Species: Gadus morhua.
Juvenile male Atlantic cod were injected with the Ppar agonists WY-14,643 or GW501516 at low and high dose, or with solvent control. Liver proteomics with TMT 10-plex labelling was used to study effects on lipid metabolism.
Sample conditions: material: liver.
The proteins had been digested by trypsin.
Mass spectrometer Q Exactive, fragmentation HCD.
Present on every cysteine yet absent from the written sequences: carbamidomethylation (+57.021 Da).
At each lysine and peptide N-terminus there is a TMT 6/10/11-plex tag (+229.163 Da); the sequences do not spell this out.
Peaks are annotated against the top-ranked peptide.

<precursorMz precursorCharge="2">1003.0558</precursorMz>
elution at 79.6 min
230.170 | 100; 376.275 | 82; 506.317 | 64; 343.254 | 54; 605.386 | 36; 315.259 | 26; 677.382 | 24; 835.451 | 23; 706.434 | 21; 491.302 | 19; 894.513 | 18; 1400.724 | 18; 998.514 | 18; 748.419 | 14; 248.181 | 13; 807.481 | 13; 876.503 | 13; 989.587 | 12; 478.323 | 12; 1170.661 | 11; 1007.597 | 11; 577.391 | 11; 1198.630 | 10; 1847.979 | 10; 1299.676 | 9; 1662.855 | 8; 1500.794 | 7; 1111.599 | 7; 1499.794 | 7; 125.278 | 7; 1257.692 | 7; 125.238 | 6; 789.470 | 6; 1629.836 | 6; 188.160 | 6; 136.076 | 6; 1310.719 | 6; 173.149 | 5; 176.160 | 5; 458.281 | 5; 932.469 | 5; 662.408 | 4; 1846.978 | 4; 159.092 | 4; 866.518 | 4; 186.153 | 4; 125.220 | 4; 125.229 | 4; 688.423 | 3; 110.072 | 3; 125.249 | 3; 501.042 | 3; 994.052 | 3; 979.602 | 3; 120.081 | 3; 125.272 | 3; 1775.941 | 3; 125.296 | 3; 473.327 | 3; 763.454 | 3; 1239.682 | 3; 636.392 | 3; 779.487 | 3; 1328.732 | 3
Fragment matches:
mz,ion
230.17,whole tag
376.28,y(1)
506.32,b(2)
343.25,b(1)
605.39,b(3)
315.26,a(1)
677.38,y(3)
835.45,y(5)
706.43,b(4)
491.30,y(2)
894.51,b(6)
1400.72,y(10)
998.51,y(6)
748.42,y(4)
807.48,b(5)
876.50,b(6)-H2O
989.59,b(7)-H2O
478.32,a(2)
1170.66,b(8)
1007.60,b(7)
577.39,a(3)
1198.63,y(8)
1299.68,y(9)
1662.86,y(12)
1500.79,y(11) iso1
1111.60,y(7)
1499.79,y(11)
1257.69,b(9)
789.47,b(5)-H2O
1629.84,b(12)
136.08,Imm-Y
1310.72,b(10)-H2O
159.09,Imm-W
866.52,a(6)
688.42,b(4)-H2O
994.05,prec-H2O^2
979.60,a(7)
1239.68,b(9)-H2O
779.49,a(5)
1328.73,b(10)
Proposed peptide: LYVTTSLYSAWDK
Assignment confidence: firm, 99%
Modified residues: only the fixed ones; Molecular formula: C89[13C]8H147N17[15N]2O26; Calculated monoisotopic mass: 2004.0974 Da; Cleavages seen: 12 of 12; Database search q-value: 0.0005; Precursor neutral mass: 2004.097 Da; Stretches of unproven order: none